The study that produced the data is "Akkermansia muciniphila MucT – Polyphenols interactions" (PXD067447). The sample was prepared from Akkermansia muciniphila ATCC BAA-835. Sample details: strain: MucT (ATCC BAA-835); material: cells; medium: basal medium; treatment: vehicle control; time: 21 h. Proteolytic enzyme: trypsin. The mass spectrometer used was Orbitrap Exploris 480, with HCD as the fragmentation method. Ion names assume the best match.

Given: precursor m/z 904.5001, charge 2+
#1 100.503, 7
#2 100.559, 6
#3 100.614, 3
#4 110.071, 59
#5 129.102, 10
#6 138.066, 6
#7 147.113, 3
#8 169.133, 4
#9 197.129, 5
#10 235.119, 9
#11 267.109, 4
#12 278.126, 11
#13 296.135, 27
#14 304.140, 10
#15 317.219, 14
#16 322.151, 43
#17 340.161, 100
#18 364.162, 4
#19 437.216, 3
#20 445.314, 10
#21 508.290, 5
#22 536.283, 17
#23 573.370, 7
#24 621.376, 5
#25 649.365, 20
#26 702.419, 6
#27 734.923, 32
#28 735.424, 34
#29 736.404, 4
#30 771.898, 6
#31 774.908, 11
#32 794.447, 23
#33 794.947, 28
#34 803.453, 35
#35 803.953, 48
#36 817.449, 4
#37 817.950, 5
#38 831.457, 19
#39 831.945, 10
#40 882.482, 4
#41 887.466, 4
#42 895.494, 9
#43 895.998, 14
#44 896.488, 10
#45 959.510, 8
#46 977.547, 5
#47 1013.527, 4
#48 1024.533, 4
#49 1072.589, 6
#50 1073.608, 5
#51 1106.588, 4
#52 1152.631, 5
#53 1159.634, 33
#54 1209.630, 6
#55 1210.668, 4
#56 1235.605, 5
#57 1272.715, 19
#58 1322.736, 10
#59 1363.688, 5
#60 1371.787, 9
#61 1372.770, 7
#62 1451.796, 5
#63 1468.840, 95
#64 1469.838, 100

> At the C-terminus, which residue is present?
Lysine, written K.

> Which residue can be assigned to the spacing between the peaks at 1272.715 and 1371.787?
The difference is 99.072, which corresponds to valine (V), residue mass 99.068.

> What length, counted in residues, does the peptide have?
The peptide has 16 residues.

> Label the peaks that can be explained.
m/z 110.071: imm. H
m/z 129.102: y1-H2O
m/z 147.113: y1
m/z 169.133: internal PV-CO
m/z 197.129: internal PV
m/z 235.119: internal HP
m/z 317.219: y3
m/z 322.151: b3-H2O
m/z 340.161: b3
m/z 437.216: b4
m/z 445.314: y4
m/z 508.290: a5
m/z 536.283: b5
m/z 573.370: y5
m/z 621.376: a6
m/z 649.365: b6
m/z 702.419: y6
m/z 734.923: y13^2
m/z 735.424: y13^2 M+1
m/z 736.404: b7
m/z 774.908: b14^2
m/z 794.447: y14-H2O^2
m/z 794.947: y14-NH3^2
m/z 803.453: y14^2
m/z 803.953: y14^2 M+1
m/z 831.457: y7
m/z 895.494: precursor-H2O^2
m/z 895.998: precursor-H2O^2 M+1
m/z 959.510: y8
m/z 977.547: b9
m/z 1106.588: b10
m/z 1159.634: y10
m/z 1272.715: y11
m/z 1363.688: b12
m/z 1371.787: y12
m/z 1451.796: y13-NH3
m/z 1468.840: y13
m/z 1469.838: y13 M+1

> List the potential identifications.
  TTHPVISLQEEQKGIK	almost certain